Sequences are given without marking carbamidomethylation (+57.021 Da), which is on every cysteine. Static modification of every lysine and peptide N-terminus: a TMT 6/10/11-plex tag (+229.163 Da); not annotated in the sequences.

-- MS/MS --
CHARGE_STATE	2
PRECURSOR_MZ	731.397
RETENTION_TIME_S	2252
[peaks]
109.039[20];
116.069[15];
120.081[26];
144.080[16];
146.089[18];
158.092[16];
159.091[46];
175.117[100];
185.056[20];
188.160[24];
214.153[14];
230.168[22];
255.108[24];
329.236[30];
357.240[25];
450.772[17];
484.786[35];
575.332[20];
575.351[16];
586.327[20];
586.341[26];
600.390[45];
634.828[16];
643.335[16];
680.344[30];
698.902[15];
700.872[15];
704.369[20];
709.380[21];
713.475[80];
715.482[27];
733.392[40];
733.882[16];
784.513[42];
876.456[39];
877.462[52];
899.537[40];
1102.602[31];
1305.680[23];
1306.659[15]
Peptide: VAADTAEITWR (prob. 0.99)
PTMs: only the fixed ones; Formula: C62[13C]4H105N16[15N]O20; Matched intensity: 28%; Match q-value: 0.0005; Precursor neutral mass: 1460.779 Da; Order not shown by the fragments: A2-D4, T5-A6, I8-W10
Interpreted peaks:
  158.092 y1-NH3
  159.091 imm(W)
  175.117 y1
  230.168 cleaved tag
  329.236 b1
  575.332 y4
  586.341 b4
  704.369 y5
  876.456 y7

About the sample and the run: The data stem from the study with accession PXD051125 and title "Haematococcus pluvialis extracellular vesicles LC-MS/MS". EVs isolated from culture medium; proteins extracted with an exosome protein kit, reduced with DTT, alkylated with iodoacetamide, trypsin digested, C18 desalted, TMT labelled, HPLC fractionated, LC-MS/MS, MaxQuant. The digesting enzyme was trypsin.